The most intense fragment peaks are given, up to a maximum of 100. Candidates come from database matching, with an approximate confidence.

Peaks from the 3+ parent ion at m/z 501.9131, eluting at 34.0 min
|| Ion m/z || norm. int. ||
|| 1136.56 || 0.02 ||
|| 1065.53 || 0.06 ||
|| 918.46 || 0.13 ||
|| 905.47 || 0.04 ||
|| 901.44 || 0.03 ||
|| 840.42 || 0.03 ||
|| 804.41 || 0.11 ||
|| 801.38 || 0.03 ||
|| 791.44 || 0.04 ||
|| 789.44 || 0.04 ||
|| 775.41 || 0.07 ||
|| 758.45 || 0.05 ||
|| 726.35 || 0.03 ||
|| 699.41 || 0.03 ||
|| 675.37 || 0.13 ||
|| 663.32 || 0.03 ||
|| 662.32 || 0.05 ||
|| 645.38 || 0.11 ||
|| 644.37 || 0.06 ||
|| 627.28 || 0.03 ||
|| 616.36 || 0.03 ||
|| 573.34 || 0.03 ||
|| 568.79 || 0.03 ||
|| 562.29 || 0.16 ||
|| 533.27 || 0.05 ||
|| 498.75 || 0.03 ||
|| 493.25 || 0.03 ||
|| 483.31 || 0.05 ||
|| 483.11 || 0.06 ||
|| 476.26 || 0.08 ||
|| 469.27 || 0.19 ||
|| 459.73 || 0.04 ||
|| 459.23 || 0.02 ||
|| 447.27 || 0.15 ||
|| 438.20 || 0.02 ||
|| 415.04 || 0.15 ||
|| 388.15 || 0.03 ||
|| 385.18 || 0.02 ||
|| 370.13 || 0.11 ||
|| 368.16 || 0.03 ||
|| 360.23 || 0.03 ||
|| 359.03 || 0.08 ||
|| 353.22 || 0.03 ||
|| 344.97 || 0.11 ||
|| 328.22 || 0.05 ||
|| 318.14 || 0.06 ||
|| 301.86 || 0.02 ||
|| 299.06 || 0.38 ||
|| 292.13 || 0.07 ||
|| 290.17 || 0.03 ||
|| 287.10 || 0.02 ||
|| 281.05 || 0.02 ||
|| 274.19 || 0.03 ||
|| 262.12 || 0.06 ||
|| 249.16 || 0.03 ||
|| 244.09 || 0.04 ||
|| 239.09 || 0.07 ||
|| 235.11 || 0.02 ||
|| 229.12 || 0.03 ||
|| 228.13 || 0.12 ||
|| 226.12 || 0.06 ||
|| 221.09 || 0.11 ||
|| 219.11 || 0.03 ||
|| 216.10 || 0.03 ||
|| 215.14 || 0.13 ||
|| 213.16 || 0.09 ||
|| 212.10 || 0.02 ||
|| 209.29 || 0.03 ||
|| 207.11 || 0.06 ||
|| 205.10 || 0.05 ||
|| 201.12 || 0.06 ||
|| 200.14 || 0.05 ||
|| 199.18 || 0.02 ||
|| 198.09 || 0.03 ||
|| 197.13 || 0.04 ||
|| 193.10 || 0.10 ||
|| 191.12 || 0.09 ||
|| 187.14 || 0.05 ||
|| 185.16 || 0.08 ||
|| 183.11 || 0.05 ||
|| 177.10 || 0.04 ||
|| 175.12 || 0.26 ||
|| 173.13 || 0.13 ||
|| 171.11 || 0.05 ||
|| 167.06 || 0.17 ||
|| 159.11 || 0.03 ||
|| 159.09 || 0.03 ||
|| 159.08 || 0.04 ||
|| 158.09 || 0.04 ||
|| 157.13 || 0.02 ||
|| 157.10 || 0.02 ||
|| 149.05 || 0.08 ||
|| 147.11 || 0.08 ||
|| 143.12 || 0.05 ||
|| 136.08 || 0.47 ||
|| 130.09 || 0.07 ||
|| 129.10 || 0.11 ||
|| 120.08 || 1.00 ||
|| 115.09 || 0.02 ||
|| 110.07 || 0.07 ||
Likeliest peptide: FGYAFNELDSGKR, high, 99%
Modified residues: none
Formula: C68H98N18O21
Bonds covered: 10 of 12
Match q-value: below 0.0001
Neutral mass: 1502.717 Da
Order not shown by the fragments: F1-G2, G11-K12
Assigned peaks: 120.08 = immonium F, 136.08 = immonium Y, 158.09 = y1-NH3, 175.12 = y1, 177.10 = a2, 205.10 = b2, 292.13 = internal GYA, 360.23 = y3, 368.16 = b3, 447.27 = y4, 459.73 = y8++, 533.27 = y9++, 562.29 = y5, 568.79 = y10++, 675.37 = y6, 804.41 = y7, 901.44 = y8-NH3, 918.46 = y8, 1065.53 = y9, 1136.56 = y10

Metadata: Enzymatic digestion was performed using trypsin. Acquisition: HCD on Q Exactive.